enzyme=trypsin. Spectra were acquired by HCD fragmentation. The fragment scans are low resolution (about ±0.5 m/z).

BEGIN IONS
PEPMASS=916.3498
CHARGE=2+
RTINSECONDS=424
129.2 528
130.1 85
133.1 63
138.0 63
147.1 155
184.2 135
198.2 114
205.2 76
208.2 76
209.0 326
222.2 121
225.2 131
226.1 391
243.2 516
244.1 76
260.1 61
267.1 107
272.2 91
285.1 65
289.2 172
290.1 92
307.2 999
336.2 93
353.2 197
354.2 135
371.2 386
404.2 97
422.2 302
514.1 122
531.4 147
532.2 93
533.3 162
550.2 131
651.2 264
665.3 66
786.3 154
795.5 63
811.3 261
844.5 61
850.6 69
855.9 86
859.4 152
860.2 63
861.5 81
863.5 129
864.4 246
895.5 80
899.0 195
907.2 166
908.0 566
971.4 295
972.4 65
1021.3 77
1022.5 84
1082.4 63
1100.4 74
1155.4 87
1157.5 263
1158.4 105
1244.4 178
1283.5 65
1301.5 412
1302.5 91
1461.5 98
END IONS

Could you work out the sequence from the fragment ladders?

For the precursor at m/z 916.3498 in charge state 2+, the neutral mass is 1830.685 Da.

From a start of water plus a proton (19.018), the y ions read from the C-terminal end:
y1 147.1: +128.1 = K/Q
y2 307.2: +160.1 = C(+57.02)
y3 422.2: +115.0 = D
y4 550.2: +128.0 = K/Q
y6 811.3: +261.1 = a gap (could be C(+57.02) + T, or F + N, or M(+15.99) + N, in either order)
y7 971.4: +160.1 = C(+57.02)
y8 1100.4: +129.0 = E
y9 1157.5: +57.1 = G
y10 1244.4: +86.9 = S
y11 1301.5: +57.1 = G
y12 1461.5: +160.0 = C(+57.02)
Interval from the last y ion to the full peptide (MH+): 370.2 = an unassigned stretch

With a proton (1.007) as the starting point, the b ladder from the N-terminus reads:
b2 243.2: +242.2 = a gap (could be E + L/I, or K/Q + N, in either order)
b3 371.2: +128.0 = K/Q
b4 531.4: +160.2 = C(+57.02)
b(n) 861.5: +330.1 = an unassigned stretch
b(n) 1021.3: +159.8 = C(+57.02)

That gives [gap 242.2](K/Q)C[Carbamidomethyl]GSGEC[Carbamidomethyl][gap 261.1](K/Q)DC[Carbamidomethyl](K/Q); these steps do not settle the rest.

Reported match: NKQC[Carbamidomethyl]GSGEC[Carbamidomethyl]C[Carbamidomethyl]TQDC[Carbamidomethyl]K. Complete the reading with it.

- NK: calculated 242.138, observed 242.2
- C[Carbamidomethyl]T: calculated 261.078, observed 261.1
The whole peptide comes to 1830.675 Da, against 1830.685 measured.

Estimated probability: 99%
What each peak is: 129.2 y1-H2O, 147.1 y1, 225.2 b2-H2O, 226.1 b2-NH3, 243.2 b2, 289.2 y2-H2O, 307.2 y2, 353.2 b3-H2O, 371.2 b3, 404.2 y3-H2O, 422.2 y3, 514.1 b4-NH3, 531.4 b4, 533.3 y4-NH3, 550.2 y4, 651.2 y5 or y11^2, 786.3 y13-H2O^2, 795.5 y13^2, 811.3 y6, 844.5 b8-NH3, 859.4 y14^2, 861.5 b8, 907.2 precursor-H2O^2, 971.4 y7, 972.4 y7 13C, 1021.3 b9, 1082.4 y8-H2O, 1100.4 y8, 1157.5 y9, 1158.4 y9 13C, 1244.4 y10, 1283.5 y11-H2O, 1301.5 y11, 1302.5 y11 13C, 1461.5 y12